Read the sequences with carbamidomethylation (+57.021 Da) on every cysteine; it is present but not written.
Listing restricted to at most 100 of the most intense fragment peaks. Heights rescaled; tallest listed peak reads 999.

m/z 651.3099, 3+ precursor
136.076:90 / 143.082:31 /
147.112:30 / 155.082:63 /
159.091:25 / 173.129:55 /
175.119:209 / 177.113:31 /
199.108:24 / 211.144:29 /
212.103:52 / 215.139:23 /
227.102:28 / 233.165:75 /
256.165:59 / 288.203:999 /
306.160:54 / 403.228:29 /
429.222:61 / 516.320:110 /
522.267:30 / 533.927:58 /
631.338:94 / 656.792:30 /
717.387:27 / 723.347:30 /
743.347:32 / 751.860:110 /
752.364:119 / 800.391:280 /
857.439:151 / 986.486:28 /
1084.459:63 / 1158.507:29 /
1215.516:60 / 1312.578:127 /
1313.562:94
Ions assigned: {"175.119": "y1", "288.203": "y2", "403.228": "y3", "1312.578": "y10", "656.792": "y10++", "136.076": "imm(Y)"}
Potential peptides: {"AQALQQVYNEM(ox)EQDLR": "60%", "anything else": "40%"}
Neutral mass: 1950.908 Da

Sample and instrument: Proteins were proteolysed with trypsin. Instrument: Q Exactive.